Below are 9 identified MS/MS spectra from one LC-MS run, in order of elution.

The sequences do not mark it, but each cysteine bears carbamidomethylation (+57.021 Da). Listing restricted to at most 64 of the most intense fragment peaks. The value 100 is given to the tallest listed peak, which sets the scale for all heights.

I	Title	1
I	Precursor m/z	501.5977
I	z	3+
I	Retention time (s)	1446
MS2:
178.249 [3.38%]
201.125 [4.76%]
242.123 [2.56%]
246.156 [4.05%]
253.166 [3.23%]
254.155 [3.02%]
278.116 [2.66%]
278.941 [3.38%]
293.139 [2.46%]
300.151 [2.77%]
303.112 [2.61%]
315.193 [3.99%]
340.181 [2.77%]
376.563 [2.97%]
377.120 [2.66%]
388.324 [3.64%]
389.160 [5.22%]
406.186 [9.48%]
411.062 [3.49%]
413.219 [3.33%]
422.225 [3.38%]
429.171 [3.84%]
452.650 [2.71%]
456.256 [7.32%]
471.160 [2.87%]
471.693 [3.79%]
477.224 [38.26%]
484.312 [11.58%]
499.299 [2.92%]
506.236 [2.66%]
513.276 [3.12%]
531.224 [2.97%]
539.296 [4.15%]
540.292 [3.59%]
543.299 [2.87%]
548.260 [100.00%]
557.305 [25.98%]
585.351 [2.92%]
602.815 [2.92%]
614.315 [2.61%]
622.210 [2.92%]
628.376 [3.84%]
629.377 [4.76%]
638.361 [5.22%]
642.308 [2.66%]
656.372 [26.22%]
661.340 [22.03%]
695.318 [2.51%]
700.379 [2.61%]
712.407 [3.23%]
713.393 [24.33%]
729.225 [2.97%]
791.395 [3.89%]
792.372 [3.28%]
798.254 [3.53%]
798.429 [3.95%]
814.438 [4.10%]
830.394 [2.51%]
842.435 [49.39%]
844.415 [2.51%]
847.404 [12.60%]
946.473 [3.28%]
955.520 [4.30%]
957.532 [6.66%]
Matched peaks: 246.16 = y2, 253.17 = b2-NH3, 303.11 = int. AAC, 389.16 = y3-NH3, 406.19 = y3, 456.26 = b4, 477.22 = y4, 539.30 = b5-H2O, 540.29 = b11-H2O++, 548.26 = y5, 557.31 = b5, 628.38 = a6, 638.36 = b6-H2O, 656.37 = b6, 661.34 = y6, 713.39 = b7, 814.44 = a8, 842.44 = b8, 847.40 = y8, 946.47 = y9, 955.52 = b9
Match: LRGETVGEIAACAR
Confidence: 99%
Other contenders: -
Order not fixed by the main ion series: L1-E4, A13-R14

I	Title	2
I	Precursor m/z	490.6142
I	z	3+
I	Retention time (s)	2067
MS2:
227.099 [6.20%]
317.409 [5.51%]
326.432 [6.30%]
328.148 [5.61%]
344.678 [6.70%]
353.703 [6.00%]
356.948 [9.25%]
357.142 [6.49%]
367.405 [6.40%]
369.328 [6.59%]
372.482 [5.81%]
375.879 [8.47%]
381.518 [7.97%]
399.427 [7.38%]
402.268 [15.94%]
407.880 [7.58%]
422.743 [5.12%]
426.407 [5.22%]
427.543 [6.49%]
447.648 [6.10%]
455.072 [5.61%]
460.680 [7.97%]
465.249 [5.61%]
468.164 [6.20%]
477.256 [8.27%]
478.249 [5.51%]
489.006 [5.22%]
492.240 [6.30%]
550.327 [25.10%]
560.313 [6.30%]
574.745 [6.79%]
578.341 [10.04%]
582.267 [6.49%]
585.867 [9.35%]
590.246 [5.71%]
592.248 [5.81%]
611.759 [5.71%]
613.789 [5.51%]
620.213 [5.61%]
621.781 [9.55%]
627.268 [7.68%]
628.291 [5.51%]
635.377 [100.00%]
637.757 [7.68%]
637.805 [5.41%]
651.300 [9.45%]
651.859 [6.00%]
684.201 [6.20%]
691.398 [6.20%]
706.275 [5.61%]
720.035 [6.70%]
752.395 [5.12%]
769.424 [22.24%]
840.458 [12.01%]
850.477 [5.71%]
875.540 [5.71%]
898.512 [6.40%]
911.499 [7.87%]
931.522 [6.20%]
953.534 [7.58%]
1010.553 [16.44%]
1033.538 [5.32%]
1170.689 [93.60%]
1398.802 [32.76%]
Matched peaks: 402.27 = y4, 550.33 = y10++, 635.38 = y12++, 691.40 = y13-NH3++, 840.46 = b8, 898.51 = y8-NH3, 1170.69 = y11, 1398.80 = y13
Match: AEVAALREEVAALK
Confidence: 90%
Other contenders: -
Order not fixed by the main ion series: A5-E8, E9-V10, A11-K14

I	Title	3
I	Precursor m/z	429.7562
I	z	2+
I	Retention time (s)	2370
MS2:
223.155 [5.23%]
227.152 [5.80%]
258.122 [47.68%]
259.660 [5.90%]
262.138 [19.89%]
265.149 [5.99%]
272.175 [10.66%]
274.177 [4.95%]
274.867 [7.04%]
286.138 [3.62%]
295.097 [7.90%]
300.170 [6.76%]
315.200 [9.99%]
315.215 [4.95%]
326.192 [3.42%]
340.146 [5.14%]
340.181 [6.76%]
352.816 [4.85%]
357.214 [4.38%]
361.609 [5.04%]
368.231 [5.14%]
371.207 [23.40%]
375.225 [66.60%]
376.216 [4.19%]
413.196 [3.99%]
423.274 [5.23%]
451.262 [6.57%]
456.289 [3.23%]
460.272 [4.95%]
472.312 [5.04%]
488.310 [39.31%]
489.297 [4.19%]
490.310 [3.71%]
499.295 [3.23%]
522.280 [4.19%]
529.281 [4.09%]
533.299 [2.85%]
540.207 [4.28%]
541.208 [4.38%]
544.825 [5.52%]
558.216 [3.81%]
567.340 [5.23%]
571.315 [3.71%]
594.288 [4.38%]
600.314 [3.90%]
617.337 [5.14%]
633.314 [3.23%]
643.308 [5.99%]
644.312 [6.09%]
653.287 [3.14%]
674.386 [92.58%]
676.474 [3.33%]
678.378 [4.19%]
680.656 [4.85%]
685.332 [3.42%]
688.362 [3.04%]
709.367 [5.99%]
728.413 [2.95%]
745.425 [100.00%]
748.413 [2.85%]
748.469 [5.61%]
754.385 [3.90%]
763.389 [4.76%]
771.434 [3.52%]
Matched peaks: 258.12 = int. AW, 262.14 = y2, 272.18 = int. WI-CO, 300.17 = int. WI, 357.21 = y3-H2O, 371.21 = b3, 375.23 = y3, 488.31 = y4, 674.39 = y5, 745.43 = y6
Match: IAWILDK
Confidence: 99%
Other contenders: -
Order not fixed by the main ion series: D6-K7

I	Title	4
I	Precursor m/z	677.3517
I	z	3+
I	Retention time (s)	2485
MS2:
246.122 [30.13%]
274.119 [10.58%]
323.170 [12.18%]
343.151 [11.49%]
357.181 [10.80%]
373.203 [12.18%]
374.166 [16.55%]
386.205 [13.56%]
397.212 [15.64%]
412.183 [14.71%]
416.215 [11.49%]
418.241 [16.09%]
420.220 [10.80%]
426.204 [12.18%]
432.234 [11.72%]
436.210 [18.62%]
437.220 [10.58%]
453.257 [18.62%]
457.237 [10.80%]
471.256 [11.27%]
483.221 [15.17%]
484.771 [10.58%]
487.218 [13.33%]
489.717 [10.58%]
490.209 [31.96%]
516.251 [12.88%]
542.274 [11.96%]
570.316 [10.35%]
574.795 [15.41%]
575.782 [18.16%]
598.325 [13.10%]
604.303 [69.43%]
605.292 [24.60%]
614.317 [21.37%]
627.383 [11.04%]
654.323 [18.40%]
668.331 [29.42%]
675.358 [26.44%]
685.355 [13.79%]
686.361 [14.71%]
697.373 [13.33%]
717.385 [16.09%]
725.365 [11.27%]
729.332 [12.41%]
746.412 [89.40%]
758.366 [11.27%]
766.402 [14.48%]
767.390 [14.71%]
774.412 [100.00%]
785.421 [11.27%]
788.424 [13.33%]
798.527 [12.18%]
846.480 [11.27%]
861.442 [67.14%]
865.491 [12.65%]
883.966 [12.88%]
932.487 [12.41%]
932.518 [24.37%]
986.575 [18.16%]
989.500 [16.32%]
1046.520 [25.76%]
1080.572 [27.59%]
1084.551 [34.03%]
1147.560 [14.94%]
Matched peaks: 386.21 = int. NTVA, 418.24 = y4, 426.20 = b4-H2O, 604.30 = y6, 614.32 = b6, 668.33 = b7-NH3, 685.36 = b7, 717.39 = y7, 766.40 = b8-H2O, 767.39 = b8-NH3, 774.41 = y8, 785.42 = y18-NH3++, 861.44 = y9, 865.49 = b9-H2O, 932.49 = y10, 989.50 = y11, 1046.52 = y12, 1080.57 = b12-H2O, 1147.56 = y13
Match: LDNTVAAVVTGGASGLGEATAR
Confidence: 99%
Other contenders: -
Order not fixed by the main ion series: L1-A6, G17-E18, A19-R22

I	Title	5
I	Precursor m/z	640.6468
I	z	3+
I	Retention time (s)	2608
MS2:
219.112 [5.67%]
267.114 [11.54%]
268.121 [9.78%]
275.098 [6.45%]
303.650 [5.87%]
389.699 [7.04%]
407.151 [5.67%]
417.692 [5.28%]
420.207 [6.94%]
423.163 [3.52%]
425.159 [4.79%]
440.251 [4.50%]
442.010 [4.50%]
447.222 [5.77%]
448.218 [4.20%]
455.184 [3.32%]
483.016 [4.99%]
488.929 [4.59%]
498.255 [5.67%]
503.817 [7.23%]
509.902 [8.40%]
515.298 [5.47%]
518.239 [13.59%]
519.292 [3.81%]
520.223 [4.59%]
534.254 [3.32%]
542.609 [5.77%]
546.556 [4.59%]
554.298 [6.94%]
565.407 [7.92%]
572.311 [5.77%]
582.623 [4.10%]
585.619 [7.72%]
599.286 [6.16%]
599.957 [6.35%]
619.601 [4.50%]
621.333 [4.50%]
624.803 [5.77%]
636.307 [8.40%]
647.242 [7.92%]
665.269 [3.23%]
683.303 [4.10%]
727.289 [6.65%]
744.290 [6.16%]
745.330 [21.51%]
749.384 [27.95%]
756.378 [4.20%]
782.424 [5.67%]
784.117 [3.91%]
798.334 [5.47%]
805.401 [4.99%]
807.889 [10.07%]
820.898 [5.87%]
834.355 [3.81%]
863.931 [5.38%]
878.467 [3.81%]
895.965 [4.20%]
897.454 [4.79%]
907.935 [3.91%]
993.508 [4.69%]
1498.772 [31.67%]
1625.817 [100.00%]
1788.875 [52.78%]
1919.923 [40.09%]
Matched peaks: 267.11 = a2, 423.16 = b3, 447.22 = int. FLAD, 542.61 = y13+++, 621.33 = y5, 749.38 = y12++, 878.47 = y7, 993.51 = y8, 1625.82 = y13, 1788.88 = y14, 1919.92 = precursor
Match: MYQYDLIDKEFLADR
Confidence: 90%
Other contenders: -
Order not fixed by the main ion series: Y4-I7, K9-E10, F11-R15

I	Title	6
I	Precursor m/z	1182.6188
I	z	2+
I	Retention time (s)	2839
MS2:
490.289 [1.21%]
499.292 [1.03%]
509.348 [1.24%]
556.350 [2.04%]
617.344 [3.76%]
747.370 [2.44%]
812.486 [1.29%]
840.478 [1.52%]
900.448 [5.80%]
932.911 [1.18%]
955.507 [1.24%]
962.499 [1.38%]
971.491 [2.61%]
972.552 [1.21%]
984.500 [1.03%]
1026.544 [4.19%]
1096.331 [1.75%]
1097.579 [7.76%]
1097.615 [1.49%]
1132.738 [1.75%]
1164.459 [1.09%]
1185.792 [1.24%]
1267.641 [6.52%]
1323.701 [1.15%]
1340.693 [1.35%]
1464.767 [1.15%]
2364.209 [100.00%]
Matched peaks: 617.34 = y6, 812.49 = a9, 840.48 = b9, 900.45 = y9, 955.51 = b10, 971.49 = y10, 1026.54 = b11, 1097.58 = b12, 1267.64 = y13, 1464.77 = b16, 2364.21 = precursor
Match: GLSALLGEVDAAPAQAPGEQLGGSR
Confidence: 90%
Other contenders: -
Order not fixed by the main ion series: G1-V9, P13-Q15, P17-E19, Q20-R25

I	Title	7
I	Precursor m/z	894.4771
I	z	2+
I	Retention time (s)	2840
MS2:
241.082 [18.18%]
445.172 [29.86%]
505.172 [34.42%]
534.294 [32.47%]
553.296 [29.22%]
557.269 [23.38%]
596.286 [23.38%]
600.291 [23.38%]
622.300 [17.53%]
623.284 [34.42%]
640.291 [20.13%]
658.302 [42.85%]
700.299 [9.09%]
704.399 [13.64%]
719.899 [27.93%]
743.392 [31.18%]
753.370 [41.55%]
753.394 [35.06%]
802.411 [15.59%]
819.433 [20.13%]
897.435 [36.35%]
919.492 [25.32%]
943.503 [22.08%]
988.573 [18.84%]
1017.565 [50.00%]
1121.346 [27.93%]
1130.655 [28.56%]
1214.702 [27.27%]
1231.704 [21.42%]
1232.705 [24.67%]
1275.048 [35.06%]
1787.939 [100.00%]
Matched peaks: 534.29 = y5, 557.27 = b6, 640.29 = b7-H2O, 658.30 = b7, 704.40 = y7, 753.39 = b8-H2O, 802.41 = y8-NH3, 819.43 = y8, 1017.57 = y10, 1130.66 = y11, 1231.70 = y12, 1232.71 = y12 13C
Match: EAGGELTLVVDGLTTQGK
Confidence: 90%
Other contenders: -
Order not fixed by the main ion series: E1-L6, G12-L13, T14-K18

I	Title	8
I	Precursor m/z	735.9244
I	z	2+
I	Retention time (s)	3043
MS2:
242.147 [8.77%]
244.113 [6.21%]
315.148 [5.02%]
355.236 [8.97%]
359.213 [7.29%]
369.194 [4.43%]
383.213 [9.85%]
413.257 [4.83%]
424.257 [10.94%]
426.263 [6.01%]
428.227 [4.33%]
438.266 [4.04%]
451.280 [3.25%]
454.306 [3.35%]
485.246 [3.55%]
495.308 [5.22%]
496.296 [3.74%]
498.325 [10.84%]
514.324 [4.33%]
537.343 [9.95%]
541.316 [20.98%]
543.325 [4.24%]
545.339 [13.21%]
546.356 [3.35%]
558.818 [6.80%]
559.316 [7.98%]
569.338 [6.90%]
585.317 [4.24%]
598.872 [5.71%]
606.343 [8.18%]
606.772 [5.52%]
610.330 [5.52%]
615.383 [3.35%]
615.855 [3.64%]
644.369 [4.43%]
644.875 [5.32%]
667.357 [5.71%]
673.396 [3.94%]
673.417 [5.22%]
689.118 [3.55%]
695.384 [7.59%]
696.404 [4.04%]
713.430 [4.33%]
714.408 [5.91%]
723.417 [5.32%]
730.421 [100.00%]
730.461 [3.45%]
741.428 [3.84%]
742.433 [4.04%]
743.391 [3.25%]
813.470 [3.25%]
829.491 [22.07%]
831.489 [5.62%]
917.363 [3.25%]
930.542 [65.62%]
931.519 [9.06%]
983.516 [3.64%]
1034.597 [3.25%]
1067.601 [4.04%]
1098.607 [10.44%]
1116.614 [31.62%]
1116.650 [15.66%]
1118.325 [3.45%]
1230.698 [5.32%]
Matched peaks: 242.15 = b3, 355.24 = b4, 413.26 = int. ILW, 541.32 = b5, 545.34 = y5, 558.82 = y10++, 559.32 = y10++ 13C, 606.34 = y11-H2O++, 673.40 = y6, 713.43 = a7, 723.42 = b7-H2O, 730.42 = y7, 741.43 = b7, 829.49 = y8, 930.54 = y9, 983.52 = b10, 1098.61 = y10-H2O, 1116.61 = y10
Match: GAILWTVGQGLSLR
Confidence: 99%
Other contenders: -
Order not fixed by the main ion series: G1-I3, L11-R14

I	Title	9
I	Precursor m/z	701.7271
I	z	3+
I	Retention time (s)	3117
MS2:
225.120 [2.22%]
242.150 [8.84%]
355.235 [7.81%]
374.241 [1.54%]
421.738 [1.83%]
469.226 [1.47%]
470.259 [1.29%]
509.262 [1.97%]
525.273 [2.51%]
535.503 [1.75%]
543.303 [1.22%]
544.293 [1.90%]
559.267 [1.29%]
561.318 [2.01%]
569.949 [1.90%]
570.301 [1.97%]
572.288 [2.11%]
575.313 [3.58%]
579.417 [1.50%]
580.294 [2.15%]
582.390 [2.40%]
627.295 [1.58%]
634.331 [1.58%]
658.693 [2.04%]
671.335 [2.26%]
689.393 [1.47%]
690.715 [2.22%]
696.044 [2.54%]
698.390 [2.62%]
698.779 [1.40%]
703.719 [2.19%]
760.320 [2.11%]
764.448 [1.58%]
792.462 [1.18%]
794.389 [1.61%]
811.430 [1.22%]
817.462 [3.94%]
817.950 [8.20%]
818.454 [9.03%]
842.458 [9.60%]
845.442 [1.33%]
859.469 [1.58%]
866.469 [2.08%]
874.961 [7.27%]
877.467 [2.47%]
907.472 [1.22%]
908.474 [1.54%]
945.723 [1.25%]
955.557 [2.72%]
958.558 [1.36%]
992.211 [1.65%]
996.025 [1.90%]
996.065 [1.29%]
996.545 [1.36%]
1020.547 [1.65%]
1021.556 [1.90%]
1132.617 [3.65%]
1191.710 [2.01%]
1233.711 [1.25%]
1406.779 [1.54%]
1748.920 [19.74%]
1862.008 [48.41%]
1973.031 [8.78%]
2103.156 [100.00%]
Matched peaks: 225.12 = b2-NH3, 242.15 = b2, 355.24 = b3, 374.24 = y3, 421.74 = y7++, 469.23 = int. PLEE, 470.26 = b4, 525.27 = b9++, 580.29 = int. PMITH, 696.04 = precursor-NH3+++, 811.43 = b7, 817.46 = y14++, 842.46 = y7, 866.47 = y15-NH3++, 874.96 = y15++, 955.56 = y8, 1748.92 = y15, 1862.01 = y16, 1973.03 = y17-NH3, 2103.16 = precursor
Match: IQIDPMITHVLPLEEINK
Confidence: 90%
Other contenders: -
Order not fixed by the main ion series: I1-Q2, P5-I7, T8-H9, P12-E15, I16-K18

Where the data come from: The biological material was derived from Caulobacter vibrioides NA1000. The sample: strain: NA1000; medium: PYE. Cleavage enzyme: trypsin. Spectra were acquired on timsTOF Pro.